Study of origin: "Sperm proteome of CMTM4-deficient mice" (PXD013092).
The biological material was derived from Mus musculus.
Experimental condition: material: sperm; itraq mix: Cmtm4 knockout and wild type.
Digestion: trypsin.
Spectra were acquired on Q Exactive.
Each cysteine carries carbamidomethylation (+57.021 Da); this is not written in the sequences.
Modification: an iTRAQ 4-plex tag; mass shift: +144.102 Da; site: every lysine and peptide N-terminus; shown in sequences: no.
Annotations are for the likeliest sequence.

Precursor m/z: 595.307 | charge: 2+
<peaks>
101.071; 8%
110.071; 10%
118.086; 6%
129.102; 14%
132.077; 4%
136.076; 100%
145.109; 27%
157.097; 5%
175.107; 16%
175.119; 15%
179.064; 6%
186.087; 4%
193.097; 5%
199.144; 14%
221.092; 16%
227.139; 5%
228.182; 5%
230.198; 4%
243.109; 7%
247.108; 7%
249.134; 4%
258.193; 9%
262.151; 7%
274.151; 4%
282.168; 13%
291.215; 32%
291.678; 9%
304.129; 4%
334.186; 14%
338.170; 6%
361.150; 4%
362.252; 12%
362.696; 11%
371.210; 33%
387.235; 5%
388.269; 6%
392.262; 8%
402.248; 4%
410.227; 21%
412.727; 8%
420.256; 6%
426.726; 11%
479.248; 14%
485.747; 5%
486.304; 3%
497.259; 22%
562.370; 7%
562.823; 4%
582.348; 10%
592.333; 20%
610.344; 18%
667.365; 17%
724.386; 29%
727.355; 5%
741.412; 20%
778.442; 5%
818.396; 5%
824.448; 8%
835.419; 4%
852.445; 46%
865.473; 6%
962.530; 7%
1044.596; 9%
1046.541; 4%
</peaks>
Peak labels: y1 +V = 118.086 | y2 +G = 175.107 | y3 +Y = 338.170 | b1 +H = 282.168 | b2 +Q = 410.227 | b3 +S = 497.259 | b4 +L = 610.344 | b5 +G = 667.365 | b5++ = 334.186 | b6 +G = 724.386 | b6++ = 362.696 | b7 +Q = 852.445 | b7++ = 426.726 | y2-H2O = 157.097 | b3-H2O = 479.248 | b4-H2O = 592.333 | b7-NH3 = 835.419 | a4 = 582.348 | a7 = 824.448 | int. GQ = 186.087 | int. YG-CO = 193.097 | int. YG = 221.092 | int. GGQ = 243.109 | Q immonium = 101.071 | H immonium = 110.071 | Y immonium = 136.076 | whole tag = 145.109
Peptide: HQSLGGQYGV
Assignment confidence: 99%
Modifications: only the fixed ones | Molecular formula: C49[13C]3H80N15[15N]O16 | Calculated mass: 1188.6009 Da | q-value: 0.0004 | Source protein: Protein disulfide-isomerase A6 (Pdia6, Q922R8) | Taxon: Mus musculus | Observed mass: 1188.599 Da | Peptide ends: one end was not made by the enzyme